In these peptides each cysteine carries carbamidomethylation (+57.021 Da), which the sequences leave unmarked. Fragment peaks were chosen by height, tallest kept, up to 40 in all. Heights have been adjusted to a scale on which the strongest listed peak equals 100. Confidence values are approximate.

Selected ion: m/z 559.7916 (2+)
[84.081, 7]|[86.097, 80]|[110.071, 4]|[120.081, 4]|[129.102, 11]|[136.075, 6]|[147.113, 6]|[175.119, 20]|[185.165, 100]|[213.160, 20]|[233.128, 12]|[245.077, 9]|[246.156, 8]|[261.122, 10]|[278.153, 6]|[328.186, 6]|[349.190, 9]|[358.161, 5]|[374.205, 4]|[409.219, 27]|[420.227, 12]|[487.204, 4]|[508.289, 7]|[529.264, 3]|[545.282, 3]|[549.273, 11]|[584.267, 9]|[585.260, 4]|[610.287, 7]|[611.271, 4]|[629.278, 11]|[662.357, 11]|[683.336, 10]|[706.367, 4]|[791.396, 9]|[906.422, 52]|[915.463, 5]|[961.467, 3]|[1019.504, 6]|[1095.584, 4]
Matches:
* VIDEIEAAMK	0.99
Modified residues: none; Chemical formula: C48H83N11O17S; Monoisotopic mass: 1117.5689 Da; Cleavages seen: 9 of 9; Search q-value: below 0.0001; Protein match: Translation initiation factor IF-2 (infB, A0ABM5LWF1); Observed mass: 1117.569 Da
Interpreted peaks: y(1) (147.113) | y(2) (278.153) | y(3) (349.190) | y(4) (420.227) | y(5) (549.273) | y(6) (662.357) | y(7) (791.396) | y(8) (906.422) | y(9) (1019.504) | b(2) (213.160) | b(3) (328.186) | y(1)-H2O (129.102) | a(2) (185.165) | internal DE (245.077) | internal IDE (358.161) | internal DEIE (487.204) | immonium K-NH3 (84.081) | immonium L/I (86.097)

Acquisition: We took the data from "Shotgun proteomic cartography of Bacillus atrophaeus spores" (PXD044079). Sample: Bacillus atrophaeus ATCC 9372. The sample: strain: ATCC 9372; material: spores; extract: SDS-PAGE single band, trypsin digest. Proteins were cut into peptides with trypsin. Acquired on Q Exactive HF.